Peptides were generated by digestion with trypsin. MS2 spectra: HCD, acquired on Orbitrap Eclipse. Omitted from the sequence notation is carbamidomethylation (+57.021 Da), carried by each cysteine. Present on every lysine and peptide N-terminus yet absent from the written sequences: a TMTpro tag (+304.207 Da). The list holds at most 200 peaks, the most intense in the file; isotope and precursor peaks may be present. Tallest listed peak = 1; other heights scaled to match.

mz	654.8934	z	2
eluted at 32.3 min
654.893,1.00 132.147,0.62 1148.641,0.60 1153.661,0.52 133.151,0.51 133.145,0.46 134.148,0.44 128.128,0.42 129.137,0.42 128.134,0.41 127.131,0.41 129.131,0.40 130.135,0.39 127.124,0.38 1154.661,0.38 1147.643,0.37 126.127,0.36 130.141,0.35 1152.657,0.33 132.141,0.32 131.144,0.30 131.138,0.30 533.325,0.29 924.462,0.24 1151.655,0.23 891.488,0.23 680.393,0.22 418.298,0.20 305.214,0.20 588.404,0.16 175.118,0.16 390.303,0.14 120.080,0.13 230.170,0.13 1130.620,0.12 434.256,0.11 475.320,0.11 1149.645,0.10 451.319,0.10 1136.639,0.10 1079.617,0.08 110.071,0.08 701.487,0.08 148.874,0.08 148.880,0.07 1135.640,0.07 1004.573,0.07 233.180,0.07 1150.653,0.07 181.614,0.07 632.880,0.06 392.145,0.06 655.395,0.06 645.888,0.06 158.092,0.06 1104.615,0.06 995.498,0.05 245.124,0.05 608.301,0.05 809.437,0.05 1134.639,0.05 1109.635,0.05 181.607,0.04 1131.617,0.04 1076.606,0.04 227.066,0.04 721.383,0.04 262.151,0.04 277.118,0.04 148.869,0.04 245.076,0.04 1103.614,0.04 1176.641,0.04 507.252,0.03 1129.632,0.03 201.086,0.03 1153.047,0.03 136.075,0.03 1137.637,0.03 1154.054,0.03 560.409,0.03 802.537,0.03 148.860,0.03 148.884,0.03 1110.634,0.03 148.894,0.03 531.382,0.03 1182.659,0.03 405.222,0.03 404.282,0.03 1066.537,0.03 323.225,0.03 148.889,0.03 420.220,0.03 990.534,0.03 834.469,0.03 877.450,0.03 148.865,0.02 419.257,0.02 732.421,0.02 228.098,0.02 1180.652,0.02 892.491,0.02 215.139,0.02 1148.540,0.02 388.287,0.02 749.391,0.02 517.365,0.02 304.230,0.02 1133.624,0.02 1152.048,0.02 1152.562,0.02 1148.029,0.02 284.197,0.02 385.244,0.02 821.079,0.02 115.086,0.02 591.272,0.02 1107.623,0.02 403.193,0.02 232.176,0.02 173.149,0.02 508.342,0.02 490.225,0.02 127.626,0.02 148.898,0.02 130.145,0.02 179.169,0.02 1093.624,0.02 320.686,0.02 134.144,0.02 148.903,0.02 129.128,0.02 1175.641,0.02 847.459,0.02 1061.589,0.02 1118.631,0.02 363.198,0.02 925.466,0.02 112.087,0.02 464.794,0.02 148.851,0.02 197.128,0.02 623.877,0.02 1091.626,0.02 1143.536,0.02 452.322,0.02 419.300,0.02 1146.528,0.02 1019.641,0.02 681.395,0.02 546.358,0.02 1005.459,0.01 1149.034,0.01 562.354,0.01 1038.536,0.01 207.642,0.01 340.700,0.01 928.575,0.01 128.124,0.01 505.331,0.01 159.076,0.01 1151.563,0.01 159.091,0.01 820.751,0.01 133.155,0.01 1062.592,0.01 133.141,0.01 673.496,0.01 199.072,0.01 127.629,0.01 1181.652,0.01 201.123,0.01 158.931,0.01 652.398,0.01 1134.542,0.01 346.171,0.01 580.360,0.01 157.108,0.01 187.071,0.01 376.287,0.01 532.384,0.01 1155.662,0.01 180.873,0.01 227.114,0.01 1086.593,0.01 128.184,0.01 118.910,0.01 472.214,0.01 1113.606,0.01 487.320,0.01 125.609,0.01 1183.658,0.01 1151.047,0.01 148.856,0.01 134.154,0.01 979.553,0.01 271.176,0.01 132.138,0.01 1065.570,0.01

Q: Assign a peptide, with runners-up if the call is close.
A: IGLLTSGTSR, probability 99%

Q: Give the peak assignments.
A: 175.118 = y1 | 262.151 = y2 | 363.198 = y3 | 420.220 = y4 | 507.252 = y5 | 608.301 = y6 | 721.383 = y7 | 834.469 = y8 | 891.488 = y9 | 418.298 = b1 | 475.320 = b2 | 588.404 = b3 | 701.487 = b4 | 802.537 = b5 | 157.108 = y1-H2O | 158.092 = y1-NH3 | 245.124 = y2-NH3 | 346.171 = y3-NH3 | 403.193 = y4-NH3 | 490.225 = y5-NH3 | 591.272 = y6-NH3 | 928.575 = b7-H2O | 390.303 = a1 | 560.409 = a3 | 673.496 = a4 | 645.888 = parent-H2O++ | 654.893 = parent++ | 284.197 = GLL internal | 385.244 = GLLT internal | 112.087 = immonium R-NH3 | 305.214 = whole tag | 126.127 = reporter | 127.124 = reporter | 127.131 = reporter | 128.124 = reporter | 128.128 = reporter | 128.134 = reporter | 129.128 = reporter | 129.131 = reporter | 129.137 = reporter | 130.135 = reporter | 130.141 = reporter | 130.145 = reporter | 131.138 = reporter | 131.144 = reporter | 132.138 = reporter | 132.141 = reporter | 132.147 = reporter | 133.141 = reporter | 133.145 = reporter | 133.151 = reporter | 133.155 = reporter | 134.144 = reporter | 134.148 = reporter | 134.154 = reporter | 419.300 = b1 isotope | 655.395 = parent++ isotope | 892.491 = y9 isotope

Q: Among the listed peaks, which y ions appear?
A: y1, y2, y3, y4, y5, y6, y7, y8 and y9.

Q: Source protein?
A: NHS-like protein 2 (NHSL2, Q5HYW2), residues 474 to 483.